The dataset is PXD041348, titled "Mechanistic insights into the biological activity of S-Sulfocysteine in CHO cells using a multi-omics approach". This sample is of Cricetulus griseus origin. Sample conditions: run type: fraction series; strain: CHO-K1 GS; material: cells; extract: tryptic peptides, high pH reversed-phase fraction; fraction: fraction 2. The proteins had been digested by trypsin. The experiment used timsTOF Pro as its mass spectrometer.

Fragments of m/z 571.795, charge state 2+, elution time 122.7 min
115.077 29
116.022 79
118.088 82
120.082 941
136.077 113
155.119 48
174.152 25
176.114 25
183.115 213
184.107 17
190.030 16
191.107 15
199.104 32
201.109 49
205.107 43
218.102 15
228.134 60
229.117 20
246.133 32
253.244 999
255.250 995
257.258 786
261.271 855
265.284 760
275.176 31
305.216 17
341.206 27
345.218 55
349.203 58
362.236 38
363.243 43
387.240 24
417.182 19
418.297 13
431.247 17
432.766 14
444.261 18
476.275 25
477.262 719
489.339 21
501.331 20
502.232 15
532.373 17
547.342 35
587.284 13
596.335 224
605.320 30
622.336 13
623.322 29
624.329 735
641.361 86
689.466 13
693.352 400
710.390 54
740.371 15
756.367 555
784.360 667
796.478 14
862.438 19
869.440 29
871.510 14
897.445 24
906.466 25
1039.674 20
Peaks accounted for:
118.088 y1
362.236 b1
477.262 b2
624.329 b3
784.360 b4
897.445 b5
228.134 y2-H2O
229.117 y2-NH3
502.232 y4-NH3
596.335 a3
756.367 a4
120.082 imm. F
305.216 tag ion
Top hit: [+304.2071]-GDFC[+57.0215]IQV, 95%
Bond coverage: 6 of 6; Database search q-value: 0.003; Measured neutral mass: 1141.575 Da; Specificity: one end was not made by the enzyme